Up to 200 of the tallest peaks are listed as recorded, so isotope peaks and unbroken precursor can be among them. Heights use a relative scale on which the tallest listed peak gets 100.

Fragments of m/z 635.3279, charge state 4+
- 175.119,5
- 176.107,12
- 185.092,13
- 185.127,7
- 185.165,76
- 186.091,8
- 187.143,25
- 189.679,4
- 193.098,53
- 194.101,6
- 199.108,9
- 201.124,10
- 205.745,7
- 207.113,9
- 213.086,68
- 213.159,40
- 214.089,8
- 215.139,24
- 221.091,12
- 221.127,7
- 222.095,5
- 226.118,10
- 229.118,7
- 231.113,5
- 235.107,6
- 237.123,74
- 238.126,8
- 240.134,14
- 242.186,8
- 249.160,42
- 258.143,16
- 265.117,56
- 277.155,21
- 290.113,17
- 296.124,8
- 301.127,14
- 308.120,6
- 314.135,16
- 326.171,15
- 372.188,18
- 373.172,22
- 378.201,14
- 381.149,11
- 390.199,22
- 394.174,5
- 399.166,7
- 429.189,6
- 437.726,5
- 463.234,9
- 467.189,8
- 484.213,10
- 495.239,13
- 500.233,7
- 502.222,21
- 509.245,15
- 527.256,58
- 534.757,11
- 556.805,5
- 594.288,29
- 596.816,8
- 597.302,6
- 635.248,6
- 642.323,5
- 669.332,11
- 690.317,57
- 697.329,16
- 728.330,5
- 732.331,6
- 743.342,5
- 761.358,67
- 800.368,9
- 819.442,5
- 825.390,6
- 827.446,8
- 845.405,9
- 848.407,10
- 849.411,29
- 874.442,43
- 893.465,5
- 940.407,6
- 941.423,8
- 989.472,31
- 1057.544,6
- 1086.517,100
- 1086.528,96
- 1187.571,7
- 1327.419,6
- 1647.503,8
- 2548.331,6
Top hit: VLIKNDGSFTYLTPDIAYHQDK (very likely, 90%)
Modifications: none
Formula: C116H176N28O36
Calculated mass: 2537.2802 Da
Backbone bonds with an ion: 9 of 21
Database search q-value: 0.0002
Observed mass: 2537.282 Da
Assigned peaks:
y9 1086.52
a2 185.17
y6 761.36
y4 527.26
y5 690.32
y7 874.44
b2 213.16
y8 989.47
y10++ 594.29
y3-NH3 373.17
y3 390.20
y3-H2O 372.19
internal TPD 314.14
internal PDIAYH 697.33
y4-H2O 509.25
internal PDI 326.17
internal TYL 378.20
y8++ 495.24
y9-H2O++ 534.76
internal HQD 381.15
internal TPD-H2O 296.12
y10 1187.57
internal YHQ 429.19
y11-NH3++ 642.32
y7++ 437.73
y6-H2O 743.34

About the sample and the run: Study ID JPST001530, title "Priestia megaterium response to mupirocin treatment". The sample was obtained from Priestia megaterium NBRC 15308 = ATCC 14581. Peptides were produced with trypsin as the protease. The instrument in this experiment was Q Exactive.